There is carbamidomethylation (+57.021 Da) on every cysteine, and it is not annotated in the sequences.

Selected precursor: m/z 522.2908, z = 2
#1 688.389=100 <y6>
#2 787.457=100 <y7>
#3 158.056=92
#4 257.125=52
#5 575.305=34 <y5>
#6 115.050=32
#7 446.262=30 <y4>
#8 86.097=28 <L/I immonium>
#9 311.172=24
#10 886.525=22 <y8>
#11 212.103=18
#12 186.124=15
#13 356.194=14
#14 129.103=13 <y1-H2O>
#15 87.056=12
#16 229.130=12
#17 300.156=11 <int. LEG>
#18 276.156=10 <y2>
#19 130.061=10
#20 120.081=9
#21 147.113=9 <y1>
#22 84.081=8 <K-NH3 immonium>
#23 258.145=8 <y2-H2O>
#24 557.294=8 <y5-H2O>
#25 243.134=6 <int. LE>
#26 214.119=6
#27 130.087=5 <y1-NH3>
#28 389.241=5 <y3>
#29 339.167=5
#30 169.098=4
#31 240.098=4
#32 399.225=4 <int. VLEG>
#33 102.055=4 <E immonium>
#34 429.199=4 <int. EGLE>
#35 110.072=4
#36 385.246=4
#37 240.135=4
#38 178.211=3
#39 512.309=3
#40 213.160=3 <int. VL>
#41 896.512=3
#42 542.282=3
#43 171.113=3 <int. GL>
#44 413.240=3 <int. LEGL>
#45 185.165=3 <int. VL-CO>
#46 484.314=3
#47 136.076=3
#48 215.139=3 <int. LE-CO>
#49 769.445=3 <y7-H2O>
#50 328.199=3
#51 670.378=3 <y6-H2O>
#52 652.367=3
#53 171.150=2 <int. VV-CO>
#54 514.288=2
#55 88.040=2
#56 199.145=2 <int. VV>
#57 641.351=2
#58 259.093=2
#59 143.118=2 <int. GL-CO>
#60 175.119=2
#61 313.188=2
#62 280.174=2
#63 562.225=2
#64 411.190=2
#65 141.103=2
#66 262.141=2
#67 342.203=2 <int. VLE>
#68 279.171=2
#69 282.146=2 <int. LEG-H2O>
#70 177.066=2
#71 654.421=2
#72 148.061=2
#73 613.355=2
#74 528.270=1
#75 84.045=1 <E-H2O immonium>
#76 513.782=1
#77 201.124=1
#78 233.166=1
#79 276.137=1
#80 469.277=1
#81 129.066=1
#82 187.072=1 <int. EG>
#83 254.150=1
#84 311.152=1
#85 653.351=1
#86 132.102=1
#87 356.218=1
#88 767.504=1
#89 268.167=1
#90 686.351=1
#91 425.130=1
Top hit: [+42.0106]-N[+0.9840]VVLEGLEK (high, 85%)
Bonds covered: 8 of 8; Neutral mass: 1042.567 Da; Order taken from the database: none

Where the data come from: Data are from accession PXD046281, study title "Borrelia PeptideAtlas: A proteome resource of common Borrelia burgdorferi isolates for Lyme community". Sample origin: Borreliella burgdorferi. The sample: run type: fraction series; strain: B31-5A4; extract: total proteome, high pH reversed-phase fractionation; fraction: fraction 9.